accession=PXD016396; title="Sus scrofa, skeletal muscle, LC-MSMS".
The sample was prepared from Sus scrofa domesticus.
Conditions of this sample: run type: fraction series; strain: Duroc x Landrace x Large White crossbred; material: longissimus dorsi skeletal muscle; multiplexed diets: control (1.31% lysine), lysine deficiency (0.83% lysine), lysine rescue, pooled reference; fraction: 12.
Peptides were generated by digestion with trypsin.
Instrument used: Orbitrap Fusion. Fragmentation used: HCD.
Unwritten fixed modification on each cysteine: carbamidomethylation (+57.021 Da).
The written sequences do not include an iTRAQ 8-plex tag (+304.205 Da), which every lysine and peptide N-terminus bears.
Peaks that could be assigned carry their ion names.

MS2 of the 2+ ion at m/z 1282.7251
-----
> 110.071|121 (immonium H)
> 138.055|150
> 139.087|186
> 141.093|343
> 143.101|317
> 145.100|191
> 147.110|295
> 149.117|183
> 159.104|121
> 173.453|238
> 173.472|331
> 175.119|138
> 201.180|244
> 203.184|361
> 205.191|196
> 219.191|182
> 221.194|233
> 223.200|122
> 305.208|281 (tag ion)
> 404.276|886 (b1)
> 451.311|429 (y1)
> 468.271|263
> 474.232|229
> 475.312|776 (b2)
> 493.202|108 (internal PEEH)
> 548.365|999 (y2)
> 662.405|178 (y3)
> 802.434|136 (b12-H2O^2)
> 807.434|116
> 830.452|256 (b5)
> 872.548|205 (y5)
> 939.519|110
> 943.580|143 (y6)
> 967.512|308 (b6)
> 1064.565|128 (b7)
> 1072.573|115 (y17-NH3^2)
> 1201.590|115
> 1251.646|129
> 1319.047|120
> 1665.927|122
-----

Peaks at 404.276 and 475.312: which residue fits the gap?
It works out to 71.036, which fits alanine (A) (residue mass 71.037).

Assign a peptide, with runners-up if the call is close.
VAPEEHPTLLTEAPLNPK
Confidence in the match: high

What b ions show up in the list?
b1, b2, b5, b6 and b7.

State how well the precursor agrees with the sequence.
By calculation the m/z is 1282.7308, which means an error of -4.5 ppm.

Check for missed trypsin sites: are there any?
No, none.

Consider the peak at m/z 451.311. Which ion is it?
Peak at m/z 451.311, assigned y1: the last residue (K), charge 1+.